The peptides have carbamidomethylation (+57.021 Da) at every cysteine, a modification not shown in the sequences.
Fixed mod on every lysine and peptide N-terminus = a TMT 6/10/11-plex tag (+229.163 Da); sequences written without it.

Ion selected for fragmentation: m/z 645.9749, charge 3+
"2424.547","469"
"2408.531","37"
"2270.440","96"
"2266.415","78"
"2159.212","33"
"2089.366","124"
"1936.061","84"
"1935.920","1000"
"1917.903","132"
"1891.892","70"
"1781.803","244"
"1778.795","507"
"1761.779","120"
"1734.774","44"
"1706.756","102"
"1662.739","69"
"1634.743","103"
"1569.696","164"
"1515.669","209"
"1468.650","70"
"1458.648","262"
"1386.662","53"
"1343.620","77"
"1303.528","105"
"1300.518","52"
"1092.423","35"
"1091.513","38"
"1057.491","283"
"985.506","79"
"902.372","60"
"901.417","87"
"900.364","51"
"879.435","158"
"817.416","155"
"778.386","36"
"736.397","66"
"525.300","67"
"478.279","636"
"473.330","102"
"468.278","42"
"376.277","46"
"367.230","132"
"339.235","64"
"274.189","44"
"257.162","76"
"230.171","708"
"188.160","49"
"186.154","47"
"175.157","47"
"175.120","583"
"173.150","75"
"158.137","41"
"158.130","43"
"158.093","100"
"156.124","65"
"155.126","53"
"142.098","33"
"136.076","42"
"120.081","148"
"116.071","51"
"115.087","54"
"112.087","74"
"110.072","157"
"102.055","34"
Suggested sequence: HTGPNSPDTANDGFVR, carrying a sodium ion in place of a proton (+21.982 Da) at an undetermined site
Posterior probability: 0.90
Neutral mass: 1934.903 Da
Assigned peaks:
175.120,y(1)
274.189,y(2)
478.279,y(4)
778.386,y(7)
879.435,y(8)
1468.650,y(14)
1569.696,y(15)
367.230,b(1)
468.278,b(2)
525.300,b(3)
736.397,b(5)
1057.491,b(8)
1343.620,b(11)
1458.648,b(12)
1515.669,b(13)
1662.739,b(14)
158.093,y(1)-NH3
257.162,y(2)-NH3
339.235,a(1)
1634.743,a(14)
1935.920,prec
110.072,immonium H
112.087,immonium R-NH3
120.081,immonium F
230.171,tag ion

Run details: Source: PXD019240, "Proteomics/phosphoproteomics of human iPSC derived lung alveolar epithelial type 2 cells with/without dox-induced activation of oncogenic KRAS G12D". The specimen is from Homo sapiens. The sample: strain: iPSC line with NKX2-1 GFP and SFTPC tdTomato reporters; material: iPSC-derived alveolar epithelial type 2 cells; genotype: doxycycline-inducible KRAS G12D in AAVS1; extract: whole proteome; tmt mix: doxycycline vs vehicle. Proteins were proteolysed with trypsin. The experiment used Q Exactive HF-X as its mass spectrometer. These are deconvoluted peaks, so an ion of higher charge, the precursor included, can appear at its 1+ m/z.